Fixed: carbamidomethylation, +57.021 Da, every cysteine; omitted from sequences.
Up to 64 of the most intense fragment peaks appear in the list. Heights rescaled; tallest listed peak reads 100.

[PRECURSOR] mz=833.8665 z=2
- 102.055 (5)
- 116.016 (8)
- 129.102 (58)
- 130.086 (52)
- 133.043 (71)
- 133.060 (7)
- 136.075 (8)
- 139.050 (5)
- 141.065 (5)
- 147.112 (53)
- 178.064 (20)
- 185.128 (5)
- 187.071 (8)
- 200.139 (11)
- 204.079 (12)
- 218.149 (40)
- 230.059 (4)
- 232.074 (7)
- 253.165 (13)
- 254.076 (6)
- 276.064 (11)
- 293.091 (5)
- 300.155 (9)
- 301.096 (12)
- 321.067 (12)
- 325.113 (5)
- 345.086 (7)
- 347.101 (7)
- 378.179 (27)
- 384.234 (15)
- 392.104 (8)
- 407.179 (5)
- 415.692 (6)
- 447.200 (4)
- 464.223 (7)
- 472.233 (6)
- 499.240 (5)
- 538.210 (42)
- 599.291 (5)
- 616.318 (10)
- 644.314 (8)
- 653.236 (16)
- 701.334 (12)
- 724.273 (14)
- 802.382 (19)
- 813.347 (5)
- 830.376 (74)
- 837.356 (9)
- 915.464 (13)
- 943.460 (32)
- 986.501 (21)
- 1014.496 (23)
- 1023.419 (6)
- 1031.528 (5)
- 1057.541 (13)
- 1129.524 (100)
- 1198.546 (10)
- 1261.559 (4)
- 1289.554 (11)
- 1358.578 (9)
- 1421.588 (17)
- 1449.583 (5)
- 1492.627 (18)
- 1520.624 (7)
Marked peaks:
147.112 y1
218.149 y2
378.179 y3
538.210 y4
653.236 y5
724.273 y6
837.356 y7
1023.419 y9
644.314 b5
701.334 b6
830.376 b7
415.692 b7²⁺
943.460 b8
472.233 b8²⁺
1014.496 b9
1129.524 b10
1289.554 b11
1449.583 b12
1520.624 b13
129.102 y1-H2O
130.086 y1-NH3
200.139 y2-H2O
253.165 b2-NH3
464.223 b4-NH3
813.347 b7-NH3
407.179 b7-NH3²⁺
499.240 b9-NH3²⁺
616.318 a5
802.382 a7
915.464 a8
986.501 a9
1261.559 a11
1421.588 a12
1492.627 a13
185.128 int(LA)
187.071 int(GE)
204.079 int(CA-CO)
232.074 int(CA)
276.064 int(DC)
300.155 int(GEL)
321.067 int(CC)
347.101 int(ADC)
392.104 int(CCA)
102.055 E immonium
133.043 C(cam) immonium
136.075 Y immonium
Proposed peptide: LRD[Dehydrated]NYGELADCCAK
Probability correct: 0.85
Alternative assignments: none
Modifications: dehydration on D3 | Elemental formula: C68H107N21O24S2 | Calculated monoisotopic mass: 1665.7239 Da | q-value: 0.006 | Source protein: Albumin (Alb, P02770) | Residues: 104-117 | Neutral mass: 1665.718 Da | Residues whose order the peaks leave open: L1-Y5

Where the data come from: Organism(s): Rattus norvegicus. The protease used was trypsin.